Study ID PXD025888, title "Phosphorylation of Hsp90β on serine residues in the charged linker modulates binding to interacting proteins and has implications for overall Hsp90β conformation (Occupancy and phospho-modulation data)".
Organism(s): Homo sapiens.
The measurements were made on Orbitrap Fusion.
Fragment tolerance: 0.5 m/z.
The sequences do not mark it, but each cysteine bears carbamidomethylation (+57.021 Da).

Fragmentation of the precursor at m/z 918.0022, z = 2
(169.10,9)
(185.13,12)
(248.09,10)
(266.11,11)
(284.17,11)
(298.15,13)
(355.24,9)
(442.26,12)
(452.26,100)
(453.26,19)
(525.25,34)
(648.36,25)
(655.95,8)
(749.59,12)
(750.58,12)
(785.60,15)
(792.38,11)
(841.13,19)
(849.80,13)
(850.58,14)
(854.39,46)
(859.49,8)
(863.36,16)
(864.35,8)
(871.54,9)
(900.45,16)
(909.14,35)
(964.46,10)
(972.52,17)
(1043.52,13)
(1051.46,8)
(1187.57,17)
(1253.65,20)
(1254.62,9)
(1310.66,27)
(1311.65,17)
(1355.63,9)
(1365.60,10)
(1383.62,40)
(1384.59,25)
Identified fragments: 284.17 -> y_2 | 355.24 -> y_3 | 452.26 -> y_4 | 648.36 -> y_6 | 871.54 -> y_8 | 972.52 -> y_9 | 1043.52 -> y_10 | 1253.65 -> y_12 | 1310.66 -> y_13 | 655.95 -> y_13(2+) | 785.60 -> y_16(2+) | 849.80 -> y_17(2+) | 266.11 -> b_2 | 525.25 -> b_5 | 792.38 -> b_8 | 863.36 -> b_9 | 964.46 -> b_10 | 1051.46 -> b_11 | 1187.57 -> b_12 | 1383.62 -> b_14 | 854.39 -> y_8-NH3 | 248.09 -> b_2-H2O | 1365.60 -> b_14-H2O | 841.13 -> b_17(2+) or y_17-H2O(2+) | 909.14 -> parent-H2O(2+) | 453.26 -> y_4+i | 864.35 -> b_9+i | 1254.62 -> y_12+i | 1311.65 -> y_13+i | 1384.59 -> b_14+i
Proposed peptide: K(+8.01)EGSDGPLATSK(+8.01)PVPAEK(+8.01) (high)
Mods: a heavy SILAC label on K1, a heavy SILAC label on K12 and a heavy SILAC label on K18; Calculated monoisotopic mass: 1833.9898 Da; Bonds covered: 12 of 17; From protein: Signal recognition particle receptor subunit alpha (SRPRA, P08240); Position in protein: 174-191